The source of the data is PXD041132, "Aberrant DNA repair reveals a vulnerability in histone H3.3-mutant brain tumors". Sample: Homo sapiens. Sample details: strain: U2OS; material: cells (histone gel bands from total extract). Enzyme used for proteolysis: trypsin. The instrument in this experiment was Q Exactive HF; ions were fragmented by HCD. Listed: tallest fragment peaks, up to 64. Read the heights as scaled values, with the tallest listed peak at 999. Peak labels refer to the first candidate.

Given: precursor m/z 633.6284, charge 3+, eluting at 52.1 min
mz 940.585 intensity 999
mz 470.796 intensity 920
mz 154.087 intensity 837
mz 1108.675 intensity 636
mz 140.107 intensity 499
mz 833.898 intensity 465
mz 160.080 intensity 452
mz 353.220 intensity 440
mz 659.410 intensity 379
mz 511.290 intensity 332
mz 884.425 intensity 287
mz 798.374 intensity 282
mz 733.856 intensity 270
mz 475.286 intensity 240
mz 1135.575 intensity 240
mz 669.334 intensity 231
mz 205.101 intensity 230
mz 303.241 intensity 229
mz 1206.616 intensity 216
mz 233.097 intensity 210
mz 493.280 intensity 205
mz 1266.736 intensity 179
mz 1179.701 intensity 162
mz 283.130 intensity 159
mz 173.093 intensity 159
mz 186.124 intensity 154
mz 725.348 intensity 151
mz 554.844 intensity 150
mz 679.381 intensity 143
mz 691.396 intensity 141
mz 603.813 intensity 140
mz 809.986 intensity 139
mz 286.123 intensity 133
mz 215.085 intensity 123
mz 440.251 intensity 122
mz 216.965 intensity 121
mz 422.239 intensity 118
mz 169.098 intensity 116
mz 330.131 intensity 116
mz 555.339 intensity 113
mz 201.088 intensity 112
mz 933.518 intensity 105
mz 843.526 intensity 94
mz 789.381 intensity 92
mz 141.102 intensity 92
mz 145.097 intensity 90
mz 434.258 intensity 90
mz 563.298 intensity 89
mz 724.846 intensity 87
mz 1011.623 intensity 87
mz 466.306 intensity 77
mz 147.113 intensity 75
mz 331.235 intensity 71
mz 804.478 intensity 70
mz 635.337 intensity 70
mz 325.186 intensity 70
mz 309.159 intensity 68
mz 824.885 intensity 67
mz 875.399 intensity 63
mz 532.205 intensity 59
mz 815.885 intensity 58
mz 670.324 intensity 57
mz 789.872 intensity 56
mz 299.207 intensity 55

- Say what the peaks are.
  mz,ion
147.113,y(1) +K
434.258,y(3) +MR
563.298,y(4) +E
691.396,y(5) +K
804.478,y(6) +L
933.518,y(7) +E
1135.575,y(9) +SD
1206.616,y(10) +A
603.813,y(10)++
669.334,y(11)++ +M
733.856,y(12)++ +E
798.374,y(13)++ +E
833.898,y(14)++ +A
884.425,y(15)++ +T
233.097,b(2) +MT
724.846,y(12)-H2O++
725.348,y(12)-NH3++
789.381,y(13)-H2O++
789.872,y(13)-NH3++
824.885,y(14)-H2O++
215.085,b(2)-H2O
286.123,b(3)-H2O
205.101,a(2)
330.131,int AEE

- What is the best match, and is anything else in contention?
  MTAEEMASDELKEMRK
Estimated confidence: near certain, 99%

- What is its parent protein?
  Transcription elongation factor A protein 1 (TCEA1, P23193), residues 223 to 238.

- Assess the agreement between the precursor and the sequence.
  A theoretical m/z of 633.6267 puts the error at +2.6 ppm.

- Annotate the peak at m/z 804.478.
  Ion: y(6). m/z: 804.478. Corresponds to the last 6 residues (LKEMRK), charge 1+.

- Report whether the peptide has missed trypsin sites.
  n = 2; after K12 and R15.